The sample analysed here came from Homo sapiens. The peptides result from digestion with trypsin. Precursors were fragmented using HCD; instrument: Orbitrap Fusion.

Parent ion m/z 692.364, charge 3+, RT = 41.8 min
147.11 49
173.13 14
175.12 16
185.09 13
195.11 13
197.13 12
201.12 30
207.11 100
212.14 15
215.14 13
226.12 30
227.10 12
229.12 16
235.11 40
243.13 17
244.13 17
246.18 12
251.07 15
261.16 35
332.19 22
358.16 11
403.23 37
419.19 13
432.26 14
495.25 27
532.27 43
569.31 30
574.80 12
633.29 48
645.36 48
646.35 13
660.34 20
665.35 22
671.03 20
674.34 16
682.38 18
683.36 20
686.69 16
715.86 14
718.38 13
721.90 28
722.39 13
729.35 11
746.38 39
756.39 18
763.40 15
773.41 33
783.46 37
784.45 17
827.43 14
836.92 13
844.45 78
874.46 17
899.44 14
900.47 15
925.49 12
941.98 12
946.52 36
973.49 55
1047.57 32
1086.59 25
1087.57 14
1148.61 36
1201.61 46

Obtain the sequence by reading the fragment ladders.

Precursor m/z 692.364 at 3+ works out to 2074.070 Da neutral mass.

y ladder (C-terminus first), start = water + proton (19.018):
y1 147.11: +128.09 = K
y2 261.16: +114.05 = N
y3 332.19: +71.03 = A
y4 403.23: +71.04 = A
y5 532.27: +129.04 = E
y6 645.36: +113.09 = L/I
y7 773.41: +128.05 = Q
y8 844.45: +71.04 = A
y9 973.49: +129.04 = E
y10 1086.59: +113.10 = L/I
y11 1201.61: +115.02 = D
From the final y ion to the whole peptide (MH+): 873.47 = a stretch of undetermined residues

Take a proton (1.007) as the start and read the b series from the N-terminus:
b? 633.29: +632.28 = a stretch of undetermined residues
b? 746.38: +113.09 = L/I

Between the cleavages of b 746.38 and y 1201.61, by the precursor mass: 128.09 = K

These singly charged ions give only part of the sequence: [632.28]LKDLEAQLEAANK. I and L are not distinguished.

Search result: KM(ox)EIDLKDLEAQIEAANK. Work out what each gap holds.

KM(ox)EID accounts for the 632.28 gap (calc. 632.284).
Peptide mass: 2074.062 Da (calculated).

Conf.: secure
Interpreted peaks: {"y1": 147.11, "int. ID-CO": 201.12, "b2-CH4SO": 212.14, "int. EI-CO": 215.14, "int. ID": 229.12, "int. EI": 243.13, "y2-NH3": 244.13, "y2": 261.16, "y3": 332.19, "int. EID": 358.16, "y4": 403.23, "b8^2": 495.25, "y5": 532.27, "b5": 633.29, "y6": 645.36, "y12^2": 665.35, "parent-CH4SO^3": 671.03, "b6-CH4SO": 682.38, "parent-NH3^3": 686.69, "b12^2": 715.86, "a6": 718.38, "y13^2": 721.90, "b6-NH3": 729.35, "b6": 746.38, "y7-NH3": 756.39, "b13-H2O^2": 763.40, "y7": 773.41, "y8-NH3": 827.43, "b14^2": 836.92, "y8": 844.45, "b16-NH3^2": 899.44, "y16^2": 900.47, "y9": 973.49, "y10": 1086.59, "y11": 1201.61}